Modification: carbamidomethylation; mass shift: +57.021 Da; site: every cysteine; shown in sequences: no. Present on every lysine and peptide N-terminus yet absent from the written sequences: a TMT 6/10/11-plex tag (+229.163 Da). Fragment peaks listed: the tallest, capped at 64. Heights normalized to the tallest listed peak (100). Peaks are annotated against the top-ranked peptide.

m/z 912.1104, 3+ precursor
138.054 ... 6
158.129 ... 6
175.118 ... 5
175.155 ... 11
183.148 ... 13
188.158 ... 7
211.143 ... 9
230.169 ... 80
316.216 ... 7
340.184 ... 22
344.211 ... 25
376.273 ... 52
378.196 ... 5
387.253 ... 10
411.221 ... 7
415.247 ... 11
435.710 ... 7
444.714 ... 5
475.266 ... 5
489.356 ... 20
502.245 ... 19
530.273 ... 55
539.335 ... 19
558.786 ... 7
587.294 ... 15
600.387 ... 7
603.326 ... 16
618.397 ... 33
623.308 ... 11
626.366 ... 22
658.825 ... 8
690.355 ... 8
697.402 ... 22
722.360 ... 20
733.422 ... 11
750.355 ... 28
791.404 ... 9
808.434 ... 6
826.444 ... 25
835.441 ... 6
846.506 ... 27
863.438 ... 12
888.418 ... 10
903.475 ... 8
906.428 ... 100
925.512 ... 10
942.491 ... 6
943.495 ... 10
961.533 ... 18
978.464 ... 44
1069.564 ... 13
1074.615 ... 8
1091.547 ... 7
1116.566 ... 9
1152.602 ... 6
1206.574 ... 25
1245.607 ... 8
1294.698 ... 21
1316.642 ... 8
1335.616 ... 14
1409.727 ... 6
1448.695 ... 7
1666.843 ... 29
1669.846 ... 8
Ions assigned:
y1	376.273
y2	539.335
y3	626.366
y4	697.402
y5	826.444
y6	925.512
y8	1069.564
b3	475.266
b4	603.326
b5	690.355
b6	791.404
b7	906.428
b9	1116.566
b10	1245.607
b11	1316.642
y5-H2O	808.434
y9-CH4SO	1152.602
b7-H2O	888.418
PLE internal	340.184
PLEA internal	411.221
intact tag	230.169
Assignment: ASSQSTDPLEAMAM[Oxidation]GSVEASYK
Estimated probability: 50%
Other candidates: ASSQSTDPLEAM[Oxidation]AMGSVEASYK (prob. 45%)
Too few site-determining ions to place the modification firmly.

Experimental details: Proteins were subjected to digestion with trypsin. The technique used to fragment the peptides was HCD.